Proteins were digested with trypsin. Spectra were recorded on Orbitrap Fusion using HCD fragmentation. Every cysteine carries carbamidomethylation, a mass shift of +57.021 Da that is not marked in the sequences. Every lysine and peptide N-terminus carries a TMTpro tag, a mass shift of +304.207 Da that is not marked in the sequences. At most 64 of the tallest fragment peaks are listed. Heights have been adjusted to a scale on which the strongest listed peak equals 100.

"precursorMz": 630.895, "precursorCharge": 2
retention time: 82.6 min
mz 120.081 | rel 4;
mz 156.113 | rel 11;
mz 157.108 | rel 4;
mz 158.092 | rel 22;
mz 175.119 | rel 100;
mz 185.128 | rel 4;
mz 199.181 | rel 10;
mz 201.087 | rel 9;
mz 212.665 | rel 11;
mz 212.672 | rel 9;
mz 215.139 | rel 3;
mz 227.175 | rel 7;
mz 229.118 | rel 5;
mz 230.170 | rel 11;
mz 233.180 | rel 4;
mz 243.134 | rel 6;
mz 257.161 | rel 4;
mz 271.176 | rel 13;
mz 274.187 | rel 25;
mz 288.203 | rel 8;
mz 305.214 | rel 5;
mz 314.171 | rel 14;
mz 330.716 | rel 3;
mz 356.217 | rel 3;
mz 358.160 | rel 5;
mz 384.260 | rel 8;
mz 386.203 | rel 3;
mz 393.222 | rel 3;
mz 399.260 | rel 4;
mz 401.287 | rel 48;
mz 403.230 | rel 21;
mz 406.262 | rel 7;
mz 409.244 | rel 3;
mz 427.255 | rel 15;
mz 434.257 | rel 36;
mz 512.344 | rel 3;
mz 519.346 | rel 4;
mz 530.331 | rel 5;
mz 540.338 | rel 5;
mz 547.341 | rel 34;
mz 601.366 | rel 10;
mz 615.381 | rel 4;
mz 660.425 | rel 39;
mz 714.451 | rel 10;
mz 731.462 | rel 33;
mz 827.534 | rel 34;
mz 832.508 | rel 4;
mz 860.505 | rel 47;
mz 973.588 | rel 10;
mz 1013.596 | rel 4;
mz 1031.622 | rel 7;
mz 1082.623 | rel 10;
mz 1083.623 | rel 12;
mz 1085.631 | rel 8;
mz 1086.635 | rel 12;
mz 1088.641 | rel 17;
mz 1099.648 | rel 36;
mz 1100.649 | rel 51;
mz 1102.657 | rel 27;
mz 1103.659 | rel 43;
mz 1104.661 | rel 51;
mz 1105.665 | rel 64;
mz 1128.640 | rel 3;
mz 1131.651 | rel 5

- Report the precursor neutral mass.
  It comes to 1259.775 Da, via (m/z − 1.00728) × 2.

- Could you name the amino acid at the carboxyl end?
  That is arginine (R).

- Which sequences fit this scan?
  ELLAELLR
Est. probability: 0.99

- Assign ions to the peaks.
  157.108 [y1-H2O], 158.092 [y1-NH3], 175.119 [y1], 185.128 [int LA], 199.181 [int LL-CO], 201.087 [int AE], 215.139 [int EL-CO], 227.175 [int LL], 243.134 [int EL], 271.176 [y2-NH3], 288.203 [y2], 305.214 [tag ion], 314.171 [int LAE], 356.217 [int ELL], 384.260 [y3-NH3], 401.287 [y3], 406.262 [a1], 427.255 [int LLAE], 434.257 [b1], 519.346 [a2], 530.331 [y4], 547.341 [b2], 601.366 [y5], 660.425 [b3], 714.451 [y6], 731.462 [b4], 827.534 [y7], 832.508 [a5], 860.505 [b5], 973.588 [b6]